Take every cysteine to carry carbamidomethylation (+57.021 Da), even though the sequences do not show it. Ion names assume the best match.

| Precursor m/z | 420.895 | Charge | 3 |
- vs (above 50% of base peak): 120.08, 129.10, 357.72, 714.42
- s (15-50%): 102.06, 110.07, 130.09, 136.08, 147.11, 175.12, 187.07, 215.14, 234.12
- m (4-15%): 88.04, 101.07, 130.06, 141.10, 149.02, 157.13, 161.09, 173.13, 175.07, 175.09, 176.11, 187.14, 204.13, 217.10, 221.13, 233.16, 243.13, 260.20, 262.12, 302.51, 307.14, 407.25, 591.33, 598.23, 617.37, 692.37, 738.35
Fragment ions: imm. F (120.08) | y6^2 (357.72) | y6 (714.42) | a2 (234.12) | y1 (175.12) | internal GE (187.07) | imm. E (102.06) | y7^2 (407.25) | imm. Q (101.07) | y5 (617.37) | b2 (262.12)
Top hit: NFGEVPSQVKR (99%)
Elemental formula: C55H89N17O17; Calculated mass: 1259.6622 Da; Backbone bonds with an ion: 5 of 10; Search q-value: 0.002; Measured neutral mass: 1259.663 Da; Residues whose order the peaks leave open: N1-F2, G3-E4, S7-K10

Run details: The biological material was derived from Nasonia vitripennis. The proteins were cleaved with trypsin. The mass spectrometer was Q Exactive HF.